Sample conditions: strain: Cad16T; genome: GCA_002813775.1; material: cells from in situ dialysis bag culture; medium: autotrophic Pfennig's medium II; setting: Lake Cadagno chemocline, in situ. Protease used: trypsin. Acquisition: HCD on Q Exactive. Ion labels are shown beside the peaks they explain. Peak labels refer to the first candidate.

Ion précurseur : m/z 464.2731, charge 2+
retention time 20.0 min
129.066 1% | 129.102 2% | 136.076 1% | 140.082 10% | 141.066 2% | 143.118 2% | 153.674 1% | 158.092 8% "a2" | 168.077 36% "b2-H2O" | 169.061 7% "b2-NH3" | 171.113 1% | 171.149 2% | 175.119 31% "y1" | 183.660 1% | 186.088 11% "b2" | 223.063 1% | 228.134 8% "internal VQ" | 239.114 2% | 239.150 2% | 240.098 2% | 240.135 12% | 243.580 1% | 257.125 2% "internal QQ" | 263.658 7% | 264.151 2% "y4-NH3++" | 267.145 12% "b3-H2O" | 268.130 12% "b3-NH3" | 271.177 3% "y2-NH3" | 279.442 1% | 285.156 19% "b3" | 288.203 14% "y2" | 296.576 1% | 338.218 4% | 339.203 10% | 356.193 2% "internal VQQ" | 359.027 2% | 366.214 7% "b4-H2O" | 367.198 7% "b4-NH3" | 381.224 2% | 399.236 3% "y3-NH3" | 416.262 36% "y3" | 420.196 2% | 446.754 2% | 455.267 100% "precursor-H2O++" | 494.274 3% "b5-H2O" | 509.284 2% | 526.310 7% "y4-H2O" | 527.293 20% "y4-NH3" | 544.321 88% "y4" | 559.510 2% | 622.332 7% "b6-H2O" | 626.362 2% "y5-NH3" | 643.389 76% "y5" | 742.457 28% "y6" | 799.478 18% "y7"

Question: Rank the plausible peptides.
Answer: QGVVQQIR - 0.99

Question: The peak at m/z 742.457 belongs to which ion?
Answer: The m/z 742.457 peak is y6, meaning the last 6 residues (VVQQIR), charge 1+.